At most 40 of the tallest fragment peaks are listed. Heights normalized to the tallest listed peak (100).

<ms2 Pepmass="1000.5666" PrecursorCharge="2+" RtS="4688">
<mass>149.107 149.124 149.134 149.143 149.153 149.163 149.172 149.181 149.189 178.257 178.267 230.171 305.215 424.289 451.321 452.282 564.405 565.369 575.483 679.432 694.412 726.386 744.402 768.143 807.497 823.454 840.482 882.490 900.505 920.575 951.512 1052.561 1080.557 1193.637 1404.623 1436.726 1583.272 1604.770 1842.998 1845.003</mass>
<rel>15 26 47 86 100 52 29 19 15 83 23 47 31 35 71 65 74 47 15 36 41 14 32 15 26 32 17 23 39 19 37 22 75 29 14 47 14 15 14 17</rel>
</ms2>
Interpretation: [+304.2071]-FLEEQEIQDLK[+304.2071]
Estimated probability: 99%
Matched intensity: 47%
Bonds covered: 10 of 10
Measured neutral mass: 1999.119 Da
Order not shown by the fragments: none
Annotated peaks:
* 1080.557 = b6
* 564.405 = y2
* 451.321 = y1
* 452.282 = b1
* 565.369 = b2
* 1436.726 = b9
* 694.412 = b3
* 951.512 = b5
* 679.432 = y3
* 424.289 = a1
* 823.454 = b4
* 305.215 = tag ion
* 1193.637 = b7
* 807.497 = y4
* 1052.561 = a6
* 920.575 = y5

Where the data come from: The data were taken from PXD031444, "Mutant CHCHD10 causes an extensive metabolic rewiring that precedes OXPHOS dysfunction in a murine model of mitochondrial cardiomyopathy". Sample source (organism): Mus musculus. Recorded for this sample: material: heart. The proteins underwent trypsin digestion. Instrument used: Orbitrap Fusion Lumos. Fragmentation used: HCD.